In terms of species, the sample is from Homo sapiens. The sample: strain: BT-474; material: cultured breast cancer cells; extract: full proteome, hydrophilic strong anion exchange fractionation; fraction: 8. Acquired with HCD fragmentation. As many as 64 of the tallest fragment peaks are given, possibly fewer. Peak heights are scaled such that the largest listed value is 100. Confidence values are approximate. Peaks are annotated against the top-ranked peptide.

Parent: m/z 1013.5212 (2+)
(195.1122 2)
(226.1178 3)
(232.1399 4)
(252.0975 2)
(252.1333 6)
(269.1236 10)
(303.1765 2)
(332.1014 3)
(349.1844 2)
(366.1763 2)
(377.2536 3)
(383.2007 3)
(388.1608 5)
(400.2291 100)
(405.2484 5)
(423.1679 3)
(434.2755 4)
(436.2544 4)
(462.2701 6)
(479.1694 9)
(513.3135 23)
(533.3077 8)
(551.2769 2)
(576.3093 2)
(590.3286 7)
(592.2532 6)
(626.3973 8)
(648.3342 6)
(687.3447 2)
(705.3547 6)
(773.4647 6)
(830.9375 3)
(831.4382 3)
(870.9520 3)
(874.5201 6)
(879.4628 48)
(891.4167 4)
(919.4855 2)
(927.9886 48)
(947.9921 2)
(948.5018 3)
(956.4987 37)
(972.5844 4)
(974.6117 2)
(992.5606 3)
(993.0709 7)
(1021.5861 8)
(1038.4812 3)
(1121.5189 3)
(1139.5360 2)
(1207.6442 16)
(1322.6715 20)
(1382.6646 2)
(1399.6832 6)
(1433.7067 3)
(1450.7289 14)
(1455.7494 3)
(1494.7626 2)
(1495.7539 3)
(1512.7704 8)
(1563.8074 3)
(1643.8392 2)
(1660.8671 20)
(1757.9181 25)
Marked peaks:
mz,ion
232.1399,y2 +GR
303.1765,y3 +A
400.2291,y4 +P
513.3135,y5 +L
626.3973,y6 +L
773.4647,y7 +F
874.5201,y8 +T
1021.5861,y9 +F
1207.6442,y11 +GE
1322.6715,y12 +D
1450.7289,y13 +Q
1563.8074,y14 +I
1660.8671,y15 +P
830.9375,y15^2
1757.9181,y16 +P
879.4628,y16^2
927.9886,y17^2 +P
956.4987,y18^2 +G
269.1236,b3 +[Carbamyl]-AGP
366.1763,b4 +P
576.3093,b6 +PI
383.2007,y4-NH3
1433.7067,y13-NH3
1643.8392,y15-NH3
870.9520,y16-NH3^2
947.9921,y18-NH3^2
687.3447,b7-NH3
195.1122,internal PP
226.1178,internal PAG
252.1333,internal GPP
349.1844,internal GPPP
405.2484,internal PPPI
436.2544,internal PPIQ
533.3077,internal PPPIQ
551.2769,internal PPIQD
648.3342,internal PPPIQD
831.4382,y15^2 iso1
948.5018,y18-NH3^2 iso1
Likeliest peptide: [Carbamyl]-AGPPPIQDGEFTFLLPAGR - almost certain, 99%
Elemental formula: C93H140N24O27
Error: -2.0 ppm
Matched intensity: 81%
Backbone bonds with an ion: 16 of 18
From protein: Transmembrane emp24 domain-containing protein 1 (TMED1, Q13445)
Protein positions: 24-42
Taxon: Homo sapiens
Observed mass: 2025.028 Da
Order taken from the database: G9-E10, G18-R19